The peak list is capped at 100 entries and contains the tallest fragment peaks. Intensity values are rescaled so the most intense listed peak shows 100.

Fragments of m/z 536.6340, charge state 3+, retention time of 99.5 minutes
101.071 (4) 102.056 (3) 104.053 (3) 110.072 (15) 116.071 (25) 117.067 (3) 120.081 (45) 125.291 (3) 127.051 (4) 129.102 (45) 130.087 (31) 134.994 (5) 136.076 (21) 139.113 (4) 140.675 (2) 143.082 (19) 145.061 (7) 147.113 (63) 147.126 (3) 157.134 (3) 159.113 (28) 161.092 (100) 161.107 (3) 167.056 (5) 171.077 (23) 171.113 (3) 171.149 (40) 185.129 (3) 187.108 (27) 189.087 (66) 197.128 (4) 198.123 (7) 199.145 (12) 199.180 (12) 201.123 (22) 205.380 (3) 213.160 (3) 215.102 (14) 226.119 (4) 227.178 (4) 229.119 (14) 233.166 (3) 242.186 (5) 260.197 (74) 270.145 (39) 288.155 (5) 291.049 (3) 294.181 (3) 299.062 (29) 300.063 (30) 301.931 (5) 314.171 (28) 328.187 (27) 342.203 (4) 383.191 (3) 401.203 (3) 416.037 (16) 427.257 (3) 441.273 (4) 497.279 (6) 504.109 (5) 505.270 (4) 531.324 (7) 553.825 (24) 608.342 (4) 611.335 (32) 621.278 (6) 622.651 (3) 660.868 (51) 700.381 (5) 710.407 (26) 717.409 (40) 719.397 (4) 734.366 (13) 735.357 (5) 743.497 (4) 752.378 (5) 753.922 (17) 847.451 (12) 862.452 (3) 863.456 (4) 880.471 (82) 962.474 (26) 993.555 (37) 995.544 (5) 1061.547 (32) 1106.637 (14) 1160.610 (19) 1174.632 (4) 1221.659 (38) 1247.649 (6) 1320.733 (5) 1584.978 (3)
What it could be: {"TSVVDLLYWRDIK": "very high, 99%"}
Mods: none; Chemical formula: C75H118N18O21; Matched intensity: 71%; Protein match: Reticulon-4 (Rtn4, Q99P72); Location: 973-985; Order not fixed by the main ion series: R10-D11
Annotation:
* 129.102 = y1-H2O+
* 130.087 = y1-NH3+
* 136.076 = immonium Y
* 147.113 = y1+
* 159.113 = internal SV-CO
* 161.092 = a2+
* 171.077 = b2-H2O+
* 171.149 = internal VV-CO
* 187.108 = internal SV
* 189.087 = b2+
* 199.145 = internal VV
* 201.123 = internal DL-CO
* 215.102 = internal VD
* 229.119 = internal DL
* 242.186 = y2-H2O+
* 260.197 = y2+
* 270.145 = b3-H2O+
* 288.155 = b3+
* 314.171 = internal VVD
* 328.187 = internal VDL
* 342.203 = internal DLL
* 401.203 = internal SVVD
* 427.257 = internal VVDL
* 441.273 = internal VDLL
* 497.279 = y7++
* 505.270 = internal DLLY
* 531.324 = y4+
* 553.825 = y8++
* 611.335 = y9++
* 621.278 = internal YWRD
* 660.868 = y10++
* 700.381 = y5-NH3+
* 710.407 = y11++
* 717.409 = y5+
* 753.922 = y12++
* 862.452 = y6-H2O+
* 880.471 = y6+
* 993.555 = y7+
* 1106.637 = y8+
* 1221.659 = y9+
* 1320.733 = y10+

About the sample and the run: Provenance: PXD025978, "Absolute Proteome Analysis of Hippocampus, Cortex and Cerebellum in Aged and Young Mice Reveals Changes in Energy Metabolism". Organism of origin: Mus musculus. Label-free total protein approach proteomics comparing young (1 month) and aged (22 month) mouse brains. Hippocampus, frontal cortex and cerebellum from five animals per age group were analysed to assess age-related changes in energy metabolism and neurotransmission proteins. Sample details: strain: C57BL/10J; extract: SDS lysate, MED FASP LysC and trypsin digest. Protein cleavage by trypsin. Acquired on Q Exactive HF with HCD.